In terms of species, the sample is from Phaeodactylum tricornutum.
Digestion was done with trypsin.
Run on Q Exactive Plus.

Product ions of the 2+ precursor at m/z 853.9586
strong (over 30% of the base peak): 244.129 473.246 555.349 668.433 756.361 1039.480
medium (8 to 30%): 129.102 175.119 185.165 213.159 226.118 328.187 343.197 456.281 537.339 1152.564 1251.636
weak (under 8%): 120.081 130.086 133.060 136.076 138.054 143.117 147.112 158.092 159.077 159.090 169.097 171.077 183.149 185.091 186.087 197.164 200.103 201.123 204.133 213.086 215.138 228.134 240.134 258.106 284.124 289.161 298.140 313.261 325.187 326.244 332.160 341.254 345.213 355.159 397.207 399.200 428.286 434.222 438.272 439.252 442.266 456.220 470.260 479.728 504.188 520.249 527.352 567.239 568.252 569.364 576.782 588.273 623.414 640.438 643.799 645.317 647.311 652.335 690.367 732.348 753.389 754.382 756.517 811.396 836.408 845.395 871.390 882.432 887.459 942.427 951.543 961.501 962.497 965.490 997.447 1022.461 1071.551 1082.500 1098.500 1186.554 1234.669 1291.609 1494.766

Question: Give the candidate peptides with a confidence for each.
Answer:
  LVDKVIPADPADPNSR: 0.99

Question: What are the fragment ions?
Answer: y4 473.25, y10 1039.48, y7 756.36, b5 555.35, b6 668.43, int(DK) 244.13, b4 456.28, y11 1152.56, b5-H2O 537.34, y12 1251.64, int(VDK) 343.20, a2 185.17, b3 328.19, y1 175.12, b2 213.16, a5 527.35, b9 951.54, a6 640.44, y10-NH3 1022.46, y9 942.43, y8 871.39, int(VDKV) 442.27, y4-NH3 456.22, int(PADPAD) 567.24, int(IPAD) 397.21, int(PAD) 284.12, int(KVI) 341.25, b12 1234.67, int(PA) 169.10, b4-NH3 439.25, y13^2+ 690.37, y1-NH3 158.09, y5 588.27, y11^2+ 576.78, b4-H2O 438.27, int(DP-CO) 185.09, int(DP) 213.09, int(ADPA) 355.16, a4 428.29, y14 1494.77